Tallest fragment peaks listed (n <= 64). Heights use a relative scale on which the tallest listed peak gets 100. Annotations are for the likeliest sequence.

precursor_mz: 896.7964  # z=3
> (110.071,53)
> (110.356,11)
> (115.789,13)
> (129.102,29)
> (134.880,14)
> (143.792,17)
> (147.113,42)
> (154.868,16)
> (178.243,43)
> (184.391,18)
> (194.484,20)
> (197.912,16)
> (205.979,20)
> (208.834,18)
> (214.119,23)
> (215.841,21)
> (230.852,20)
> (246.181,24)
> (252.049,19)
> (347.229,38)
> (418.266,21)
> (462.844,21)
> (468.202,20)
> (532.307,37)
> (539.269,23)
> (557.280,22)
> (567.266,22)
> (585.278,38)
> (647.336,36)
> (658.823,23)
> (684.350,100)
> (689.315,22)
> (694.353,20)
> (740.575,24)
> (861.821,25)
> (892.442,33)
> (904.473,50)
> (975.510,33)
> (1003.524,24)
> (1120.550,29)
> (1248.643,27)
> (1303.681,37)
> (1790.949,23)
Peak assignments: y1 = 147.113, y2 = 246.181, y3 = 347.229, y4 = 418.266, y5 = 532.307, y6 = 647.336, y9 = 904.473, y10 = 975.510, y13 = 1303.681, b2 = 214.119, b5 = 585.278, b6 = 684.350, b8 = 892.442, b10 = 1120.550, b11 = 1248.643, y1-18 = 129.102, b5-18 = 567.266, a5 = 557.280, imm. H = 110.071
Match: VNFSHVHAIDKHTNLAGSIDNATVK
P(correct): 0.99
Alternatives: -
PTMs: none | Chemical formula: C117H186N36O37 | Theoretical neutral mass: 2687.3780 Da | Share of listed intensity explained: 59% | Bond coverage: 15 of 24 | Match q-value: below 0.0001 | Precursor neutral mass: 2687.367 Da | Residues the ladder does not order: V1-N2, F3-H5, H7-A8, I9-D10, T13-L15, G17-I19

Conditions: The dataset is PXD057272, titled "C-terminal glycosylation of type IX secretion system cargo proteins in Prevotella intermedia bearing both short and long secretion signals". Organism(s): Prevotella intermedia ATCC 25611 = DSM 20706. The sample: strain: ATCC 25611; medium: brain-heart infusion and tryptic soy broth with hemin, vitamin K and cysteine; time: 24 h growth. The protease used was trypsin. The data come from Orbitrap Fusion Lumos.